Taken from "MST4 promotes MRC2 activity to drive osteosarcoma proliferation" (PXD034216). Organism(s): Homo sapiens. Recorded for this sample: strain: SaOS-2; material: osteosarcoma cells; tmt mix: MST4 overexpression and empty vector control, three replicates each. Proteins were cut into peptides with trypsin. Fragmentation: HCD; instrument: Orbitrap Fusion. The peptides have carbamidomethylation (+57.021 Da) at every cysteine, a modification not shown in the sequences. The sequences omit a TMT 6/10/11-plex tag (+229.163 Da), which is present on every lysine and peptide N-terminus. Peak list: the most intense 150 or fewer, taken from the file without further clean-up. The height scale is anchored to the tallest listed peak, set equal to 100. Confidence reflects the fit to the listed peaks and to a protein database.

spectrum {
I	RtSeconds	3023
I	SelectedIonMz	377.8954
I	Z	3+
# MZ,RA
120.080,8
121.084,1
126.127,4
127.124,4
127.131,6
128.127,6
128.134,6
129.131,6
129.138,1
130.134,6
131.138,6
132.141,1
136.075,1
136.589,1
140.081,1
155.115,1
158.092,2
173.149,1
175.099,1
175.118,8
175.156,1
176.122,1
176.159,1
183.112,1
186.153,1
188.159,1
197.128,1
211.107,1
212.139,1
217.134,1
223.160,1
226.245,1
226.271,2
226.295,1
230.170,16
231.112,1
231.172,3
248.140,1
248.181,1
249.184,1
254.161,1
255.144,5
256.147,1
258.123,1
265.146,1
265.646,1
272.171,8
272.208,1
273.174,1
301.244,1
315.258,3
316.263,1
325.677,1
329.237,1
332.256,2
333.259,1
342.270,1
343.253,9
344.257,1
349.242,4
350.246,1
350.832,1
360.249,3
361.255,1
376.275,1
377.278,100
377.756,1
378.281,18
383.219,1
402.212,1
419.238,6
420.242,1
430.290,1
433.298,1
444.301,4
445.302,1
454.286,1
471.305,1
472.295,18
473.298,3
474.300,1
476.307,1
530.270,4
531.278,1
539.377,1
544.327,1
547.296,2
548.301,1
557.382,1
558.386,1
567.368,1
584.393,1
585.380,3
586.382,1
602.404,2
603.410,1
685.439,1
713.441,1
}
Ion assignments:
| m/z | ion |
|---|---|
| 120.08 | Imm-F |
| 121.08 | Imm-F iso1 |
| 126.13 | tag reporter |
| 127.12 | tag reporter |
| 127.13 | tag reporter |
| 128.13 | tag reporter |
| 128.13 | tag reporter |
| 129.13 | tag reporter |
| 129.14 | tag reporter |
| 130.13 | tag reporter |
| 131.14 | tag reporter |
| 132.14 | tag reporter iso1 |
| 136.59 | y2++ |
| 158.09 | y1-NH3 |
| 175.12 | y1 |
| 176.12 | y1 iso1 |
| 230.17 | whole tag |
| 231.17 | whole tag iso1 |
| 254.16 | y2-H2O |
| 255.14 | y2-NH3 |
| 256.15 | y2-NH3 iso1 |
| 272.17 | y2 |
| 273.17 | y2 iso1 |
| 315.26 | a1 |
| 316.26 | a1 iso1 |
| 343.25 | b1 |
| 344.26 | b1 iso1 |
| 402.21 | y3-NH3 |
| 419.24 | y3 |
| 420.24 | y3 iso1 |
| 444.30 | a2 |
| 445.30 | a2 iso1 |
| 454.29 | b2-H2O |
| 472.30 | b2 |
| 473.30 | b2 iso1 |
| 474.30 | b2 iso2 |
| 530.27 | y4-NH3 |
| 531.28 | y4-NH3 iso1 |
| 547.30 | y4 |
| 548.30 | y4 iso1 |
| 557.38 | a3 |
| 558.39 | a3 iso1 |
| 567.37 | b3-H2O |
| 585.38 | b3 |
| 586.38 | b3 iso1 |
| 685.44 | a4 |
| 713.44 | b4 |
Leading candidate: LELQFPR
Assignment confidence: firm
Modified residues: only the fixed ones; Elemental formula: C50[13C]4H87N12[15N]O13; Monoisotopic mass: 1130.6651 Da; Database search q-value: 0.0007; Protein match: Nestin (NES, P48681); Protein positions: 331-337; Neutral mass: 1130.664 Da